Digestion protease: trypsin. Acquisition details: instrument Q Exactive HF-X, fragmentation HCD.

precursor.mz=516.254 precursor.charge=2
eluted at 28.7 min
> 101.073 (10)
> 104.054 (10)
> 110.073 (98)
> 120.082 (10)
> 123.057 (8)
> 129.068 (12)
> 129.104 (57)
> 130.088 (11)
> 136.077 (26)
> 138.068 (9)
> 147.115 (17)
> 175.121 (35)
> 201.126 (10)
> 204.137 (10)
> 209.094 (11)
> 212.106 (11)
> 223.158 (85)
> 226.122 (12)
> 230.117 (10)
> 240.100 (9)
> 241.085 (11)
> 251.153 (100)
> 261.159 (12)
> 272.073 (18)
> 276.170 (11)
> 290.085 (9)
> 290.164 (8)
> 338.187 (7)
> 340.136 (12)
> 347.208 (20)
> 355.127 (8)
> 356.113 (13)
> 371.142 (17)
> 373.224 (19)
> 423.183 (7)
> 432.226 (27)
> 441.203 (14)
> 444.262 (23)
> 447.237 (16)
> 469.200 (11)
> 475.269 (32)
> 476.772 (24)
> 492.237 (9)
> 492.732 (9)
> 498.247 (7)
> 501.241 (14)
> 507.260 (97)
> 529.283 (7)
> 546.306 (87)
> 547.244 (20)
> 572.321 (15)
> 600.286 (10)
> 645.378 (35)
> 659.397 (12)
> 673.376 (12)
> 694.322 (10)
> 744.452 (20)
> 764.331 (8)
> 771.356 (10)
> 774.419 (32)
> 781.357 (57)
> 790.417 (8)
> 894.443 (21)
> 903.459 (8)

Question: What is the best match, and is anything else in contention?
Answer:
1) HLSFN(+0.98)GNNK	almost certain

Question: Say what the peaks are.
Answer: 110.07 (imm(H)), 120.08 (imm(F)), 129.10 (y1-H2O), 130.09 (y1-NH3), 147.12 (y1), 223.16 (a2), 251.15 (b2), 261.16 (y2), 338.19 (b3), 432.23 (y4), 600.29 (b5), 694.32 (y6), 764.33 (y7-NH3), 771.36 (b7), 781.36 (y7), 894.44 (y8)

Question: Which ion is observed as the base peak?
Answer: m/z 251.153 is due to b2, that is, the first 2 residues (HL), charge 1+.

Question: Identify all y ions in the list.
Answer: y1, y2, y4, y6, y7 and y8.